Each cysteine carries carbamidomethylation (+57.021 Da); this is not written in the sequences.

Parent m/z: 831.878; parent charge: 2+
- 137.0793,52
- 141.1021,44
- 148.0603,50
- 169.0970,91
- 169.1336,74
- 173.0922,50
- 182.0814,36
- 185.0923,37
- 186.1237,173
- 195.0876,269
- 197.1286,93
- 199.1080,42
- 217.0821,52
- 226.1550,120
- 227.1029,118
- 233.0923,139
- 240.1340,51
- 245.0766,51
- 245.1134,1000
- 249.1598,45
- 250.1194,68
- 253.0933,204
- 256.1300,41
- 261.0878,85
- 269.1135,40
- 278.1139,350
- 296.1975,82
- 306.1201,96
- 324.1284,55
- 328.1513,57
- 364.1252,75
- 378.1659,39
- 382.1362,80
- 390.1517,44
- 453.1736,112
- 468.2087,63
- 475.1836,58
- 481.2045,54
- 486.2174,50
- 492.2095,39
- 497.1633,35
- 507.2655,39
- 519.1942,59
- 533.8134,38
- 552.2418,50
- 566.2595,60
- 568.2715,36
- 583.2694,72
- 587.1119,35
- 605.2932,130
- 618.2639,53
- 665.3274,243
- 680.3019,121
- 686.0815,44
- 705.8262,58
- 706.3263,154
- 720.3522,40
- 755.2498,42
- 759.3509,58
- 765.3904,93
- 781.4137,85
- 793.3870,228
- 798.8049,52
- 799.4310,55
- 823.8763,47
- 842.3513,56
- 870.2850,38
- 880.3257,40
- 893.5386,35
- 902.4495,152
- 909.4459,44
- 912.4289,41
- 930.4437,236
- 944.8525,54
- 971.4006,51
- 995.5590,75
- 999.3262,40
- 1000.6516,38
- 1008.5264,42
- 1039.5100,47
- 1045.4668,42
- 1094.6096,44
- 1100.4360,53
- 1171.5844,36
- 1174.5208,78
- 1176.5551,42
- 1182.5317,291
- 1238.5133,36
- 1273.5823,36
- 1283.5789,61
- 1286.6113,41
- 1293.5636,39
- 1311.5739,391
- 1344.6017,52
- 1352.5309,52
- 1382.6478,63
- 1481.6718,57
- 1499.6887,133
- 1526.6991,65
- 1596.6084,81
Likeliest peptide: HGEEINLHHDEVAY
Certainty: almost certain, 99%
Modified residues: none
Elemental formula: C72H103N21O25
Monoisotopic mass: 1661.7434 Da
Matched peaks: y1 at 182.08; b2 at 195.09; b3-H2O at 306.12; b3 at 324.13; internal HDE-H2O at 364.13; internal HDE at 382.14; internal HHD at 390.15; b4 at 453.17; internal HDEV at 481.20; internal EEIN at 486.22; internal HHDE at 519.19; b5 at 566.26; b6 at 680.30; b12^2+ at 705.83; a7 at 765.39; b7 at 793.39; a8 at 902.45; b8-H2O at 912.43; b8 at 930.44; b10 at 1182.53; a11 at 1283.58; b11-H2O at 1293.56; b11 at 1311.57; b13 at 1481.67

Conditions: This one is from Caenorhabditis elegans. Conditions of this sample: strain: syp-4::ha(ie29); gfp::cosa-1(meIs8); genotype: HA-tagged SYP-4, GFP-tagged COSA-1; material: meiotic nuclei from germline; time: young adult (48 hours after L1); medium: peptone-enriched nematode growth medium with E. coli OP50; treatment: bait: anti-HA antibody (SYP-4::HA); extract: anti-HA immunoprecipitation, in-gel digestion. Enzyme: chymotrypsin.